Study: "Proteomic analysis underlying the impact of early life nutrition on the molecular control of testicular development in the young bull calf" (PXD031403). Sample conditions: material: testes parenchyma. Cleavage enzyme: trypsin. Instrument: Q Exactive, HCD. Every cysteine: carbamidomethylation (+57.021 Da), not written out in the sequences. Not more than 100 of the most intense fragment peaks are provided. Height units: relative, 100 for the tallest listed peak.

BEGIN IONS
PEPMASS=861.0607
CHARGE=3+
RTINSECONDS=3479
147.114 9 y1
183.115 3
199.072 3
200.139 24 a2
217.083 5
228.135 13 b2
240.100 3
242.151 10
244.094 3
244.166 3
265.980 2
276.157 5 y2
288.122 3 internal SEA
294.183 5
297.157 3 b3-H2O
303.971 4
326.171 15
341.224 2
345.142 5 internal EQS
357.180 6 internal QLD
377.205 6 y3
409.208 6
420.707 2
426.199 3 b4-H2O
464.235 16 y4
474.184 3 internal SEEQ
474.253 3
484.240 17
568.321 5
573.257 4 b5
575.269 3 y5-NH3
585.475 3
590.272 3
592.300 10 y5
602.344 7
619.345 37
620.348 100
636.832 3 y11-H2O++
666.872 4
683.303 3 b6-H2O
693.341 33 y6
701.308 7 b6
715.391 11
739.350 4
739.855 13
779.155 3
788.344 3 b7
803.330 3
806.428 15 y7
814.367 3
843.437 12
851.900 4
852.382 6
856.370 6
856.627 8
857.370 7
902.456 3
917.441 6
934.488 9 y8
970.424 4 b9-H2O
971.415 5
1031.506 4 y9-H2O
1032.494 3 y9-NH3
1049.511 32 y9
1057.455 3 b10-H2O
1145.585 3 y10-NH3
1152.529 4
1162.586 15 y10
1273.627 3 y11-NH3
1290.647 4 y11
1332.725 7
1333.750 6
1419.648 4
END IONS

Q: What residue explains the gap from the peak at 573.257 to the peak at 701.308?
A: The residue mass of glutamine (Q) is 128.059, which matches the gap of 128.051.

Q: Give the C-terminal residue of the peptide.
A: K, that is, lysine.

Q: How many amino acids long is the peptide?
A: The peptide has 23 residues.

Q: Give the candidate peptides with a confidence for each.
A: NLSEEQSEASSEQLDQLTQSTEK - 99%